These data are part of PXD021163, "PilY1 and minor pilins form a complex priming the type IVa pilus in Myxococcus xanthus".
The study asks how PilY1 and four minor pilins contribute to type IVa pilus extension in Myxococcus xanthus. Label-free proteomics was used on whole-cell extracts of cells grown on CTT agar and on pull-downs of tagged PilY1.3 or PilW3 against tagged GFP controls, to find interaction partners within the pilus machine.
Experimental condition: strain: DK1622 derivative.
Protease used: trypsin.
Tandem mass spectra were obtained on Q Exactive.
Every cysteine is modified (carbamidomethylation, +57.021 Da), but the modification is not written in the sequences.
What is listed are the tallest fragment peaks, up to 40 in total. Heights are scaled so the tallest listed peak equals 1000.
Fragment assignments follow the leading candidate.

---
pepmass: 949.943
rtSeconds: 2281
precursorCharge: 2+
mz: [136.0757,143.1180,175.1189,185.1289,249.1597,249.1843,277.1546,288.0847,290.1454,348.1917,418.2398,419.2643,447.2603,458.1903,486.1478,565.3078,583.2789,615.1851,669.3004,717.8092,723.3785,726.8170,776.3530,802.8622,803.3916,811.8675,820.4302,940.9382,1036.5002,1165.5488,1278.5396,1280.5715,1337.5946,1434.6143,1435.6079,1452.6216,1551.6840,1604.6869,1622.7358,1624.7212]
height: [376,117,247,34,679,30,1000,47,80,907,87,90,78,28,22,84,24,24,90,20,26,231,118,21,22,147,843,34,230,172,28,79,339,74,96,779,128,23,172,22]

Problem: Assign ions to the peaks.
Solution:
  175.1189 y(1)+ +R
  290.1454 y(2)+ +D
  418.2398 y(3)+ +K
  565.3078 y(4)+ +F
  723.3785 y(6)+ +GT
  820.4302 y(7)+ +P
  1036.5002 y(9)+ +SE
  1165.5488 y(10)+ +E
  583.2789 y(10)++
  1280.5715 y(11)+ +D
  1337.5946 y(12)+ +G
  669.3004 y(12)++
  1452.6216 y(13)+ +N[Deamidated]
  726.8170 y(13)++
  1551.6840 y(14)+ +V
  776.3530 y(14)++
  1622.7358 y(15)+ +A
  811.8675 y(15)++
  277.1546 b(2)+ +YL
  348.1917 b(3)+ +A
  447.2603 b(4)+ +V
  1434.6143 y(13)-H2O+
  1435.6079 y(13)-NH3+
  717.8092 y(13)-H2O++
  802.8622 y(15)-H2O++
  249.1597 a(2)+
  419.2643 a(4)+
  940.9382 precursor-H2O++
  185.1289 internal-LA
  288.0847 internal-N[Deamidated]GD
  136.0757 imm. Y

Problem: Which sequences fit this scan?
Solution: YLAVN[Deamidated]GDESEPGTFKDR 0.99

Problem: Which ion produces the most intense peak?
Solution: You are looking at b(2)+ at m/z 277.1546, which corresponds to the first 2 residues (YL), charge 1+.

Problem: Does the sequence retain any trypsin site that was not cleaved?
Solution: Yes, 1: after K15.